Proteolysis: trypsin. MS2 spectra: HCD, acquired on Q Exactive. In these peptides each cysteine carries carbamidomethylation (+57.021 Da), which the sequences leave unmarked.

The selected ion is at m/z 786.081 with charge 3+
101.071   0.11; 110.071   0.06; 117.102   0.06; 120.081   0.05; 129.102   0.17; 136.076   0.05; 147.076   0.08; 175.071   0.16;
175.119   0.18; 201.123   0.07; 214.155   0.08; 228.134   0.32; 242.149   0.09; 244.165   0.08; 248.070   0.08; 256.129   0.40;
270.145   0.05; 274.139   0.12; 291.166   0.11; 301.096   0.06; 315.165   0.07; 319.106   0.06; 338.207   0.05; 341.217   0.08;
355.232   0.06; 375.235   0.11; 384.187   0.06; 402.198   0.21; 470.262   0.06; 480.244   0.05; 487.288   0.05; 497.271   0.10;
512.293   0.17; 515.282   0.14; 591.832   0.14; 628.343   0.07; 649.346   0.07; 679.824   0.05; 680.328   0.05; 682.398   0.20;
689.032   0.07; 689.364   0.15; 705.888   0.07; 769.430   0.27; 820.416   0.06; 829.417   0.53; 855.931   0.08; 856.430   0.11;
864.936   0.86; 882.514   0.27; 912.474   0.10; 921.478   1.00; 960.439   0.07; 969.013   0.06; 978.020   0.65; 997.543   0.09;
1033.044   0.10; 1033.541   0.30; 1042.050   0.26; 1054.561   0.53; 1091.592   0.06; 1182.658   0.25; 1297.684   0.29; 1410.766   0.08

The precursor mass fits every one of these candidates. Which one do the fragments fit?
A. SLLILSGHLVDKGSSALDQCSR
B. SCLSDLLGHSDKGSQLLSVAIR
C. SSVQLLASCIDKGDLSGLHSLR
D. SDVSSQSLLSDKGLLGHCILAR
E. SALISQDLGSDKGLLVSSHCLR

Option C.

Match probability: 99%
Annotation:
ion	m/z
y1	175.119
y3	375.235
y4	512.293
y6	682.398
y7	769.430
y8	882.514
y9	997.543
y10	1054.561
y11	1182.658
y11^2	591.832
y12	1297.684
y12^2	649.346
y13	1410.766
y13^2	705.888
y15^2	829.417
y16^2	864.936
y17^2	921.478
y18^2	978.020
y19^2	1042.050
y20^2	1091.592
b2	175.071
b3	274.139
b4	402.198
b5	515.282
y15-H2O^2	820.416
y16-H2O^2	855.931
y16-NH3^2	856.430
y17-H2O^2	912.474
y18-H2O^2	969.013
y19-H2O^2	1033.044
y19-NH3^2	1033.541
b3-H2O	256.129
b4-H2O	384.187
b5-H2O	497.271
a2	147.076
a5	487.288
int LS	201.123
int QL-CO	214.155
int VQ	228.134
int QL	242.149
int SC	248.070
int ASC-H2O	301.096
int SVQ	315.165
int ASC	319.106
int VQL	341.217
int QLL	355.232
immonium Q	101.071
immonium H	110.071